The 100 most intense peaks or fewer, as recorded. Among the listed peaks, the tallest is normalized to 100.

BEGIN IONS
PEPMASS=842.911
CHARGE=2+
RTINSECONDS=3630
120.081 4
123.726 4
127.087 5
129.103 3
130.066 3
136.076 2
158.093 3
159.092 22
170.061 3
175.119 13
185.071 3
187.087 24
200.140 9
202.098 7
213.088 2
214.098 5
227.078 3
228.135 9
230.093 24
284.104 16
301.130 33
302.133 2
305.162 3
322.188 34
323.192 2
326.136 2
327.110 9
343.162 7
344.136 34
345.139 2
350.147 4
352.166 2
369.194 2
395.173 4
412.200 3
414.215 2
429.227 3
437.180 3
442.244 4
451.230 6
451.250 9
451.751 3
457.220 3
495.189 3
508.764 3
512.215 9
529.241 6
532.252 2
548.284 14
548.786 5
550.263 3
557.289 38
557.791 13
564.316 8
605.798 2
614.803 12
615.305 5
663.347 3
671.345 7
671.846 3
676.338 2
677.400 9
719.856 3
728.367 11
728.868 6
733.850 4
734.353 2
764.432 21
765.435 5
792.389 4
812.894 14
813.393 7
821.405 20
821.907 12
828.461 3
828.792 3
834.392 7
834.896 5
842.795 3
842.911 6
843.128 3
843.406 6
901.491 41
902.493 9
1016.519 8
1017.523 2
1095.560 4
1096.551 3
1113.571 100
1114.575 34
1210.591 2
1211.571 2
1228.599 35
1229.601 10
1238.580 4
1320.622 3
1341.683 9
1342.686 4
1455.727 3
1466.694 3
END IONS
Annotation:
175.119  y1 +R
322.188  y2 +F
451.230  y3 +E
564.316  y4 +I
677.400  y5 +L
764.432  y6 +S
901.491  y7 +H
451.250  y7++
1016.519  y8 +D
508.764  y8++
1113.571  y9 +P
557.289  y9++
1228.599  y10 +D
614.803  y10++
1341.683  y11 +I
671.345  y11++
1455.727  y12 +N
728.367  y12++
230.093  b1 +[+43.0058]-W
344.136  b2 +N
457.220  b3 +I
158.093  y1-NH3
305.162  y2-NH3
442.244  y7-H2O++
1095.560  y9-H2O
548.284  y9-H2O++
1210.591  y10-H2O
1211.571  y10-NH3
605.798  y10-H2O++
719.856  y12-NH3++
327.110  b2-NH3
202.098  a1
429.227  a3
834.392  parent-NH3++
842.911  parent++
200.140  NI-CO internal
213.088  DP internal
228.135  NI internal
343.162  NID internal
350.147  PDH internal
437.180  PDHS internal
550.263  PDHSL internal
663.347  PDHSLI internal
120.081  imm F
159.092  imm W
323.192  y2 iso1
345.139  b2 iso1
451.751  y7++ iso1
548.786  y9-H2O++ iso1
557.791  y9++ iso1
615.305  y10++ iso1
671.846  y11++ iso1
728.868  y12++ iso1
765.435  y6 iso1
834.896  parent-NH3++ iso1
843.406  parent++ iso1
902.493  y7 iso1
1017.523  y8 iso1
1114.575  y9 iso1
1229.601  y10 iso1
1342.686  y11 iso1
Candidate peptides:
* [+43.0058]-WNIDPDHSLIEFR, probability 85%
* something else, probability 15%
Modifications: carbamylation on the N-terminus
Elemental formula: C76H109N21O23
Matched intensity: 75%
Cleavages seen: 12 of 12
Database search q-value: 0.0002
Protein's organism: Candidatus Nitrospira
Observed mass: 1683.807 Da
Order not fixed by the main ion series: none

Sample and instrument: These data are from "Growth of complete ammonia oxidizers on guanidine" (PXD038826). Source organism: Candidatus Nitrospira inopinata. Protease: trypsin. Fragmentation: HCD; instrument: Q Exactive HF.